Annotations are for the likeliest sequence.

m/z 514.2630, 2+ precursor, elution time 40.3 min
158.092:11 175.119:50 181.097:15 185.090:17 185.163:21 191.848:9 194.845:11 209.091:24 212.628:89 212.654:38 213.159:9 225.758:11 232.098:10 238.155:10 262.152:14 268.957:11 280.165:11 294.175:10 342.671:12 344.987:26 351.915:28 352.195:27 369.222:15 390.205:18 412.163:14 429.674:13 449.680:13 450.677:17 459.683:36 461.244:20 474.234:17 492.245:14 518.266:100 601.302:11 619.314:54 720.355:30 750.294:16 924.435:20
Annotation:
- 175.12: y1
- 262.15: y2
- 390.21: y4
- 461.24: y5
- 518.27: y6
- 619.31: y7
- 720.36: y8
- 209.09: b2
- 158.09: y1-NH3
- 601.30: y7-H2O
- 492.25: b5-H2O
- 181.10: a2
- 280.17: a3
Call: (pyro)-QPVTTGAGASR, probability 99%
Modifications: cyclisation to pyroglutamate on the N-terminus; Formula: C42H70N14O16; Calculated monoisotopic mass: 1026.5094 Da; Matched intensity: 43%; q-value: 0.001; Neutral mass: 1026.511 Da

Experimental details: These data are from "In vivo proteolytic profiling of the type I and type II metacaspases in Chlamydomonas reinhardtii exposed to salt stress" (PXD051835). Material from Chlamydomonas reinhardtii was analysed. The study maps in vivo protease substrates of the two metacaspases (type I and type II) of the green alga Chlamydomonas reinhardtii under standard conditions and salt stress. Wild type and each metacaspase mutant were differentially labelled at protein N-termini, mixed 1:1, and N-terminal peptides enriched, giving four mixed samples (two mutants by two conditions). Recorded for this sample: material: cells; extract: N-terminal peptides enriched by strong cation exchange; mix: wild type (light label) and metacaspase mutant (heavy label). The digestion used trypsin. Fragmentation: HCD; instrument: Q Exactive HF.